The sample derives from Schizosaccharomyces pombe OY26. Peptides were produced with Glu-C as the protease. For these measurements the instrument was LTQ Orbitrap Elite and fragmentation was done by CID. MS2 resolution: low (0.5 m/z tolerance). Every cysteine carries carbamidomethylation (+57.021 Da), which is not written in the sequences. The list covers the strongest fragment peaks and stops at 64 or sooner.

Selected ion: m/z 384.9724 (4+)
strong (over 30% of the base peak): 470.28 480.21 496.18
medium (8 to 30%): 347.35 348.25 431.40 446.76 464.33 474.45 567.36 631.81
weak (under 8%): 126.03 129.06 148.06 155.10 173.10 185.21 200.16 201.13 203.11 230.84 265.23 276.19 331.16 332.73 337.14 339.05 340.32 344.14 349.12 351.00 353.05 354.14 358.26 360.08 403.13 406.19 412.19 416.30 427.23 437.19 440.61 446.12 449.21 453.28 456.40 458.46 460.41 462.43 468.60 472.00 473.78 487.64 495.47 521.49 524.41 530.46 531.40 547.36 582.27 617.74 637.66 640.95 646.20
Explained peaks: 148.06 (y1) | 276.19 (y2) | 347.35 (y3) | 460.41 (y4) | 464.33 (b12+++) | 480.21 (y12+++) | 496.18 (b8++) | 547.36 (y5) | 631.81 (b11++)
Top candidate: VARTMRFKSLAKE 99%
Molecular formula: C67H117N21O18S
Bond coverage: 6 of 12
Organism: Schizosaccharomyces pombe
Measured neutral mass: 1535.860 Da